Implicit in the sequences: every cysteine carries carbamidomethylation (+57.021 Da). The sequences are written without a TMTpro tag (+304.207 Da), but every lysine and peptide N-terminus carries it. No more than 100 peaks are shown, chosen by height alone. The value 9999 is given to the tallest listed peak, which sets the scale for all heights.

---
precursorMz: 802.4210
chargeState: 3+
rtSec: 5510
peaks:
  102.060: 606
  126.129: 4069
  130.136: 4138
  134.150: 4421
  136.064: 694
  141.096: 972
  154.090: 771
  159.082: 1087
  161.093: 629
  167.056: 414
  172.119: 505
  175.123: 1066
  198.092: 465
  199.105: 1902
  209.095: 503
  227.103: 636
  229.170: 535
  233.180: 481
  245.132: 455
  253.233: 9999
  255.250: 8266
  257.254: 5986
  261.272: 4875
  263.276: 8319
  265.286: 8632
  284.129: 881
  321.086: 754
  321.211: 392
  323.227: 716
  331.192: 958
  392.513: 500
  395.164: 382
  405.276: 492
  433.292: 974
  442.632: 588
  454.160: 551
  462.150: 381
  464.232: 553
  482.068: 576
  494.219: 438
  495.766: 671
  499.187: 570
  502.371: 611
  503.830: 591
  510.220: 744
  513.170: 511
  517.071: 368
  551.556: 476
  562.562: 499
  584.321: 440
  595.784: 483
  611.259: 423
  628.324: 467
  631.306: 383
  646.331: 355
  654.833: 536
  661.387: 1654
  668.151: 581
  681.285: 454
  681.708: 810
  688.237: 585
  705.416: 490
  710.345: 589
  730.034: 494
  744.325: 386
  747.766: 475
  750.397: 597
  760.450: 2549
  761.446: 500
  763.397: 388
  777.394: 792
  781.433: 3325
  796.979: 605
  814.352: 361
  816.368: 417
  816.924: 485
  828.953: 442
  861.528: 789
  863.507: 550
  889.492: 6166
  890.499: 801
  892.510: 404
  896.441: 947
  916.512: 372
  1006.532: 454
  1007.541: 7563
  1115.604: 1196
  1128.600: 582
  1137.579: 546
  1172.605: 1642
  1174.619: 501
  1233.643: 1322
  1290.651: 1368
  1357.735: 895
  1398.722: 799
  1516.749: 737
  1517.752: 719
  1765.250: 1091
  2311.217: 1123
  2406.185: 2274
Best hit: QLDVEPEGPEPESENK
P(correct): 0.90
Runners-up: none found
Molecular formula: C91[13C]14H167N21[15N]4O38; Theoretical neutral mass: 2404.2255 Da; Intensity explained: 33%; Bonds covered: 8 of 15; From protein: Lon protease homolog, mitochondrial (Lonp1, A0A9J7G0I4); Position in protein: 217-232; Protein's organism: Cricetulus griseus; Order taken from the database: Q1-D3, P9-E10, P11-E12, S13-K16
Peak labels:
781.433,y4
1007.541,y6
1233.643,y8
1290.651,y9
710.345,y10++
1516.749,y11
661.387,b3
760.450,b4
889.492,b5
1115.604,b7
1172.605,b8
1398.722,b10
495.766,y6-NH3++
405.276,a1
510.220,internal-PEGPE
126.129,reporter ion
130.136,reporter ion
134.150,reporter ion
890.499,b5 M+1
1517.752,y11 M+1

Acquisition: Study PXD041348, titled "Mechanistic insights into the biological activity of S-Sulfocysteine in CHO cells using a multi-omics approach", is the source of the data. The sample was taken from Cricetulus griseus. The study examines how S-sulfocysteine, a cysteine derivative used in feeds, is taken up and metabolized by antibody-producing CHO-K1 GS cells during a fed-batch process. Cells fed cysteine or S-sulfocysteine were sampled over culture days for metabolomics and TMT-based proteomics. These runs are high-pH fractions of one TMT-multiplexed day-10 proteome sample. Sample details: run type: fraction series; strain: CHO-K1 GS; material: cells; extract: tryptic peptides, high pH reversed-phase fraction; fraction: fraction 1. The proteins had been digested by trypsin. Spectra were acquired on timsTOF Pro.